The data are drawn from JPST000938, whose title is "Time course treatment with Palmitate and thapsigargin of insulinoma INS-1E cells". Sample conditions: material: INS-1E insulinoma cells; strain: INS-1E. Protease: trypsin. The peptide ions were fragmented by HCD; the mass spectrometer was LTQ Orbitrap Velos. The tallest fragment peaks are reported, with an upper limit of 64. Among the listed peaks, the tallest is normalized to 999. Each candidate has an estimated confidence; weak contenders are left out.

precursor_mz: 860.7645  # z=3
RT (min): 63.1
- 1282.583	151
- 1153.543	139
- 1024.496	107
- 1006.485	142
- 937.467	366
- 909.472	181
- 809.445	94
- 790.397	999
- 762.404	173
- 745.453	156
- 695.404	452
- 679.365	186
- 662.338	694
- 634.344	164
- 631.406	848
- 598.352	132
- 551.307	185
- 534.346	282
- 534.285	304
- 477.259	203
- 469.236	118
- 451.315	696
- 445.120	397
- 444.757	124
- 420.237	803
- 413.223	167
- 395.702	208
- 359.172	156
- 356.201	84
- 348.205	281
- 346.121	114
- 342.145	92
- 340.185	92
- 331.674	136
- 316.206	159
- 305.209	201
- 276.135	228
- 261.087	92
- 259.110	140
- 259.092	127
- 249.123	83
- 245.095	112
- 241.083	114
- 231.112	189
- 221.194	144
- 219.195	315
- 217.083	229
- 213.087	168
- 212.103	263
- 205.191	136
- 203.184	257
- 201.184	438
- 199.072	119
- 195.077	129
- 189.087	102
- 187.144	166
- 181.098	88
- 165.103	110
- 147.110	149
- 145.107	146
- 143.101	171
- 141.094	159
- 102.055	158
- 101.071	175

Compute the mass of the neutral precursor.
2579.272 Da, the result of (m/z minus 1.00728) times 3.

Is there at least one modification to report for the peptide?
Yes; an iTRAQ 8-plex tag on the N-terminus, oxidation on M16 and an iTRAQ 8-plex tag on K17.

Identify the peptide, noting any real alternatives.
1. (+304.21)-DGGQQFSEEFQTLNPM(+15.99)K(+304.21) | 99%

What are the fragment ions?
101.071 imm. Q; 102.055 imm. E; 305.209 whole tag; 316.206 y3-CH4SO^2; 346.121 SEE internal; 348.205 y3^2; 420.237 b1; 451.315 y1; 477.259 b2; 534.285 b3; 534.346 y2-CH4SO; 598.352 y2; 631.406 y3-CH4SO; 634.344 a4; 662.338 b4; 695.404 y3; 745.453 y4-CH4SO; 762.404 a5; 790.397 b5; 809.445 y4; 909.472 a6; 937.467 b6; 1006.485 b7-H2O; 1024.496 b7; 1153.543 b8; 1282.583 b9

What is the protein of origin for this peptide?
Maleylacetoacetate isomerase (Gstz1, P57113, Rattus norvegicus), residues 41 to 57.

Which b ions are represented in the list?
b1, b2, b3, b4, b5, b6, b7, b8 and b9.

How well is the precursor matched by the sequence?
The mass error is -2.7 ppm, as the calculated m/z is 860.7669.